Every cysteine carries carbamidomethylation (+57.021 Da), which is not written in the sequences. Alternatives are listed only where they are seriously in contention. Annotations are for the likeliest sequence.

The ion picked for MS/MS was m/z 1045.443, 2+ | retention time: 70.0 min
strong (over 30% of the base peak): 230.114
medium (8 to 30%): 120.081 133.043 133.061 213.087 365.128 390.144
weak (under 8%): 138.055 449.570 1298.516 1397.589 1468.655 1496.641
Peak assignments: 133.061 [y1 +N] | 230.114 [y2 +P] | 390.144 [y3 +C] | 1298.516 [b11] | 1397.589 [b12 +V] | 1496.641 [b13 +V] | 213.087 [y2-NH3] | 133.043 [a1] | 1468.655 [a13] | 365.128 [int FGC] | 120.081 [imm(F)]
Possible peptides:
- CRDLGSFSEN(+0.98)MVVFGCPN (0.80)
- anything else (0.20)
Neutral mass: 2088.871 Da

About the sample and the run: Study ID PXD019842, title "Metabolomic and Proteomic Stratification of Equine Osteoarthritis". The sample is from Equus caballus. Recorded for this sample: material: synovial fluid; extract: ProteoMiner depleted. Protease used: trypsin. Instrument: Q Exactive.